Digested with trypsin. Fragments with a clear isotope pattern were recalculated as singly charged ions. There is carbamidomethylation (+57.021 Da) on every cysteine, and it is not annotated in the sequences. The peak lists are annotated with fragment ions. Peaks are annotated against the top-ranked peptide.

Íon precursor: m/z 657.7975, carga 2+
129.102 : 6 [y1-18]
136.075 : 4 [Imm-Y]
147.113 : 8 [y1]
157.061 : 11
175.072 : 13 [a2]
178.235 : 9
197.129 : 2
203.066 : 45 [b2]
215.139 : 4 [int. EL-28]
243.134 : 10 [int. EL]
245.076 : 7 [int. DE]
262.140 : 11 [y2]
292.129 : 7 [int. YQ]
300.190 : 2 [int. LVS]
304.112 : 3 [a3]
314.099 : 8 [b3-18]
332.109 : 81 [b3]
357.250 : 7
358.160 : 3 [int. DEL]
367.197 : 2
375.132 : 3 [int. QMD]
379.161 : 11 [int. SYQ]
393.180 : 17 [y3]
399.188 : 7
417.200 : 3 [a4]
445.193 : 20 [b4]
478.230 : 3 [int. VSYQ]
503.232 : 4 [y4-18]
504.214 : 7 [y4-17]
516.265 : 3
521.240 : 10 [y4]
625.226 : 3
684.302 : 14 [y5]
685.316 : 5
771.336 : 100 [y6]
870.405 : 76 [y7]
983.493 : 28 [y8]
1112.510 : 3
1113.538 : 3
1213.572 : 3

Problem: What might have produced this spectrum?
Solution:
* SDELVSYQMDK 0.99

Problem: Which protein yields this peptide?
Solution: glycerol kinase (LOC113505207, A0A7E5WS31, Trichoplusia ni), residues 73 to 83.